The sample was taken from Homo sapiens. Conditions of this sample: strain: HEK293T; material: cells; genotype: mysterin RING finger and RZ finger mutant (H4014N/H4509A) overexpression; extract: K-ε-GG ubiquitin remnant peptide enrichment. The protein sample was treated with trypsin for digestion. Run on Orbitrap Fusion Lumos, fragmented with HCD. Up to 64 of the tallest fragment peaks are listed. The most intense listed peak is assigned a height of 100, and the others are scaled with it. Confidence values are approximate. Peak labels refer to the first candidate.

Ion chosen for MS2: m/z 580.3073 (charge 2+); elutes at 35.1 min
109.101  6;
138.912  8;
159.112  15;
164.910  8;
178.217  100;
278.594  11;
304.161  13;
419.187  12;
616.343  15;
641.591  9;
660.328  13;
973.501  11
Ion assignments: 304.161 [y(2) +ER]; 419.187 [y(3) +D]; 660.328 [y(5) +LQ]; 973.501 [y(7) +AK[GG]]; 159.112 [a(2)]
Match: SVAK[GG]LQDER
Conf.: 0.99
PTMs: a diglycine remnant of ubiquitin on K4 | Chemical formula: C47H82N16O18 | Theoretical neutral mass: 1158.5993 Da | Precursor mass error: +0.6 ppm | Intensity explained: 29% | Stretches of unproven order: S1-V2, A3-K4, L5-Q6, E8-R9